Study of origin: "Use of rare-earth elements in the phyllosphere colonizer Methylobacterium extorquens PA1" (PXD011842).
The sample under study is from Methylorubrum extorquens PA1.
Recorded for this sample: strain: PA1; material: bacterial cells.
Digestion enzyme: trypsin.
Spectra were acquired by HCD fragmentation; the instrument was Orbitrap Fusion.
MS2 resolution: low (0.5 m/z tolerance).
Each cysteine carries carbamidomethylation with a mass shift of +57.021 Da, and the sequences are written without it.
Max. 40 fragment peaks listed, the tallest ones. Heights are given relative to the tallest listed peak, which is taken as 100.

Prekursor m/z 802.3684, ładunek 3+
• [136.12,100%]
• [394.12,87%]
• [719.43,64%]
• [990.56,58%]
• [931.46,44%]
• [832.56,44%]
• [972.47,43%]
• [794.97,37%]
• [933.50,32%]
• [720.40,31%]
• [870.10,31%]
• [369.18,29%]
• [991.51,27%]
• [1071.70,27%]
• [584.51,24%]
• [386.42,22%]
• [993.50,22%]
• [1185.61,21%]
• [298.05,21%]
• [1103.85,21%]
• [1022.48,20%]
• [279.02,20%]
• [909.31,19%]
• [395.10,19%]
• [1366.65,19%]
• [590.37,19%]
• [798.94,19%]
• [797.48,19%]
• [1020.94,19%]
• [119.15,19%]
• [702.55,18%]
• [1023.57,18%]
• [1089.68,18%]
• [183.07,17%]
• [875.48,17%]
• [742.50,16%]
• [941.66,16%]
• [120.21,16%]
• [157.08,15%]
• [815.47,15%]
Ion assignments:
imm Y: 136.12
b2: 279.02
b3: 394.12
b3 13C: 395.10
b10-H2O(2+): 584.51
y5: 590.37
y6: 719.43
y6 13C: 720.40
y7-NH3: 815.47
y7: 832.56
b8: 875.48
y8: 933.50
y9-H2O: 972.47
y9: 990.56
y9 13C: 991.51
b9: 1022.48
y10: 1089.68
b10: 1185.61
y12-NH3: 1366.65
First choice: YDDLPEAAFYMVGTIEDAQEK
Match probability: 99%
Mods: none
Formula: C107H157N23O38S
Matched intensity: 59%
Source protein: ATP synthase subunit beta (atpD, A0A1S1P256)
Observed mass: 2404.083 Da
Residues whose order the peaks leave open: Y1-D2, L4-A8, D17-K21